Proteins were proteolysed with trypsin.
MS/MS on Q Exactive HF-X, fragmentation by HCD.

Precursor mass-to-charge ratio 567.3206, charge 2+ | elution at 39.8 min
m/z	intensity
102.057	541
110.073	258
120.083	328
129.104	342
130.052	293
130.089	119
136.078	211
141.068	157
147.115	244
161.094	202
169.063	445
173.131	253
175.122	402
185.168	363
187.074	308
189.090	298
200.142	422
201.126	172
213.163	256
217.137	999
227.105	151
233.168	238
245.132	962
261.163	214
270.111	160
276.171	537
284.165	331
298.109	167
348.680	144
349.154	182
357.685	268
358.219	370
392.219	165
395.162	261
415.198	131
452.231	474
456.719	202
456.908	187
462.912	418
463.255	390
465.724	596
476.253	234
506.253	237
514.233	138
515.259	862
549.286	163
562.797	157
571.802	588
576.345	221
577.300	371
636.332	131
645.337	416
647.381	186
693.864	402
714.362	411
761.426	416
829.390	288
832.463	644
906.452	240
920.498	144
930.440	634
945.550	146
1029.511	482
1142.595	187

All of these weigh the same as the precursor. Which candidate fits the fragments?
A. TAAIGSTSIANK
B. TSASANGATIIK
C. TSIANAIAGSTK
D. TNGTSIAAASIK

The answer is TSIANAIAGSTK, option C.

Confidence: very strong
Matched peaks: [(832.463, "y9"), (761.426, "y8"), (463.255, "y5"), (129.104, "y1-H2O"), (284.165, "b3-H2O"), (189.090, "b2"), (147.115, "y1"), (576.345, "y6"), (161.094, "a2"), (647.381, "y7"), (392.219, "y4"), (945.550, "y10"), (130.089, "y1-NH3")]
Probable co-eluting peptide: EGEPFIVTDHTAETR, 3+, precursor 567.95. Ions: y1 175.122, b2 187.074, y2 276.171, y4 476.253, y5 577.300, y6 714.362, y7 829.390, y8 930.440, y9 1029.511, y10 1142.595